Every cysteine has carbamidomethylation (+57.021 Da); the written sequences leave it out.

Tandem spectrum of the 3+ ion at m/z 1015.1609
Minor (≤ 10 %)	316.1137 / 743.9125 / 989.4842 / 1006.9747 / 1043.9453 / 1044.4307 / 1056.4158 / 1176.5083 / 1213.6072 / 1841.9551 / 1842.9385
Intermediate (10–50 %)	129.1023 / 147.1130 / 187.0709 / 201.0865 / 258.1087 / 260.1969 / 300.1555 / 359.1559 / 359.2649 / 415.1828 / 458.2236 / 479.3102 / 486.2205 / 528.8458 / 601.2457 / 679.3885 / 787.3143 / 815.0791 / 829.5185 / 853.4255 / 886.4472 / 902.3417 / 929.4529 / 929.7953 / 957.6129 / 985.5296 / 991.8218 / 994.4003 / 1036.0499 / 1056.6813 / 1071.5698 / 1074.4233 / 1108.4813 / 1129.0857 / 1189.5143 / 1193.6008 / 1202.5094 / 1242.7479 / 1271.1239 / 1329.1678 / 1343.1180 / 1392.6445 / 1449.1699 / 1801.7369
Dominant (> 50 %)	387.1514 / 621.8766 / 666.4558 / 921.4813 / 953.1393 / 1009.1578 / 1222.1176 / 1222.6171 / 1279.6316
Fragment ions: y1 +K 147.11, y2 +I 260.20, y3 +V 359.26, y6 +PPI 666.46, y7 +Y 829.52, y8 +K 957.61, y8^2 479.31, y9 +V 1056.68, y9^2 528.85, y11 +GE 1242.75, y11^2 621.88, y12^2 +D 679.39, y13^2 +E 743.91, y16 +PEE 1841.96, y16^2 921.48, y17^2 +K 985.53, y18^2 +T 1036.05, y19^2 +A 1071.57, y20^2 +D 1129.09, y21^2 +E 1193.60, y22^2 +G 1222.12, y23^2 +D 1279.63, y24^2 +V 1329.17, y26^3 +AE 953.14, b2 +AD 187.07, b3 +A 258.11, b4 +E 387.15, b5 +V 486.22, b6 +D 601.25, b8 +GE 787.31, b9 +D 902.34, b11 +AT 1074.42, b12 +K 1202.51, b17 1801.74, b19^2 +GE 994.40, b22^2 +VKY 1189.51, b25^2 +PPI 1343.12, b26^2 +V 1392.64, y1-H2O 129.10, y22-NH3^2 1213.61, y23-NH3^2 1271.12, b11-H2O 1056.42, a4 359.16, a5 458.22, precursor-H2O^3 1009.16, internal AE 201.09, internal AEV 300.16, internal DAE 316.11, internal DAEV 415.18, y22^2 13C 1222.62
Possible sequences:
  ADAEVDGEDATKPEEEDGEVKYPPIVIK (confident)
Bonds covered: 21 of 27 | Neutral mass: 3042.461 Da | Residues the ladder does not order: A1-D2, P13-E15, G18-E19, P23-I25

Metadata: Recorded for this sample: run type: standard. Precursors were fragmented using HCD. The sample consists of synthetic peptides.